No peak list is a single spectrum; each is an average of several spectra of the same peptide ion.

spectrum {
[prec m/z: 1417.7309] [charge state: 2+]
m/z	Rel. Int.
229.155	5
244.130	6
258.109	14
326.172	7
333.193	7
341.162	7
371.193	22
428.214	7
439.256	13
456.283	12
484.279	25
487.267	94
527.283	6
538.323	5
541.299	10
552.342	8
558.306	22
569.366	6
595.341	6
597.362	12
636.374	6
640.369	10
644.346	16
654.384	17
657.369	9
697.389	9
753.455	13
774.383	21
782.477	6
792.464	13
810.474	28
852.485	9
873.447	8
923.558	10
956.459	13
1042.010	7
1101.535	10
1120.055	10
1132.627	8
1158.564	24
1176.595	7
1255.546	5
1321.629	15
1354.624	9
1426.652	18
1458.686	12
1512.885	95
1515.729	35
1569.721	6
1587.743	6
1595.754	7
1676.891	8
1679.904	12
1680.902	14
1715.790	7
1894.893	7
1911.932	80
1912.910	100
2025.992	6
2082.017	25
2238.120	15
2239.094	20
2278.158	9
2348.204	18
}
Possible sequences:
#1 AGELLLGVGIPVEQHYGPMSEVAPGWK: 99%
Formula: C130H200N32O37S
Matched intensity: 49%
Protein: Probable ATP-binding protein YbiT (ybiT, P0A9U3)
Residues: 135-161
Organism: Escherichia coli
Peaks accounted for:
333.193  y2
487.267  y4
558.306  y5
657.369  y6
873.447  y8
1101.535  y10
1158.564  y11
1321.629  y12
1458.686  y13
1715.790  y15
956.459  y17^2
2082.017  y19
2238.120  y21
258.109  b3
371.193  b4
484.279  b5
597.362  b6
654.384  b7
753.455  b8
810.474  b9
923.558  b10
1676.891  b16
2348.204  b23
1569.721  y14-NH3
1894.893  y17-NH3
636.374  b7-H2O
792.464  b9-H2O
456.283  a5
569.366  a6
782.477  a9
326.172  internal PVE
341.162  internal PGW
439.256  internal IPVE
2239.094  y21 iso1

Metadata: The material is from Escherichia coli. The fragments were produced by HCD.